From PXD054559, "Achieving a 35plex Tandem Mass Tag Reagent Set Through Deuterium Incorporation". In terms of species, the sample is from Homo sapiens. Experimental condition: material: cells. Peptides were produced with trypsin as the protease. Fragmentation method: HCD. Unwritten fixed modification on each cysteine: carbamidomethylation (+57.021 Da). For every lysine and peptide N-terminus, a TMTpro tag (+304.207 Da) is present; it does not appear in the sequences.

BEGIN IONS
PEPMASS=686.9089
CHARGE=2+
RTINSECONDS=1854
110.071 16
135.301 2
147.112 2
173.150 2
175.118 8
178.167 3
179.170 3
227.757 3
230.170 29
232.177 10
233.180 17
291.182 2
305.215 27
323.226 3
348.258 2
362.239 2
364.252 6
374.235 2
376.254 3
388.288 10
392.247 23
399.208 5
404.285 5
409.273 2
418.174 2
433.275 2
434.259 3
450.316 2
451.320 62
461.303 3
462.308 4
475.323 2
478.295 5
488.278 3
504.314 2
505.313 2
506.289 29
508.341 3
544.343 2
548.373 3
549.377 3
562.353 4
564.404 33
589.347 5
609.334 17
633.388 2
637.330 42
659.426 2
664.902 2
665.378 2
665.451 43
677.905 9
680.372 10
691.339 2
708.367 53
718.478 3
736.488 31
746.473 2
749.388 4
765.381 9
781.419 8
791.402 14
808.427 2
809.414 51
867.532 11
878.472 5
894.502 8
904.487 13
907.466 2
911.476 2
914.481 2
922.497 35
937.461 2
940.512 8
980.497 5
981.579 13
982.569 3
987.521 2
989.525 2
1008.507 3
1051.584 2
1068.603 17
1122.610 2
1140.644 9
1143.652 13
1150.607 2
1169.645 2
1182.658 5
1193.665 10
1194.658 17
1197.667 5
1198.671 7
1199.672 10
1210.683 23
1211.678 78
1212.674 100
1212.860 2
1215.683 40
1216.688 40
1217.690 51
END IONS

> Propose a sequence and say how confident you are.
SNMATLK 99%

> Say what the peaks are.
ion	m/z
y1	451.320
y2	564.404
y3	665.451
y4	736.488
y5	867.532
y6	981.579
b1	392.247
b2	506.289
b3	637.330
b4	708.367
b5	809.414
b6	922.497
y4-H2O	718.478
b2-H2O	488.278
b4-NH3	691.339
b5-H2O	791.402
b6-H2O	904.487
a1	364.252
a2	478.295
a3	609.334
a4	680.372
a5	781.419
a6	894.502
parent-H2O++	677.905
internal NMAT	418.174
intact tag	305.215

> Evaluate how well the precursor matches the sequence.
That is an error of -0.6 ppm, since the calculated m/z is 686.9093.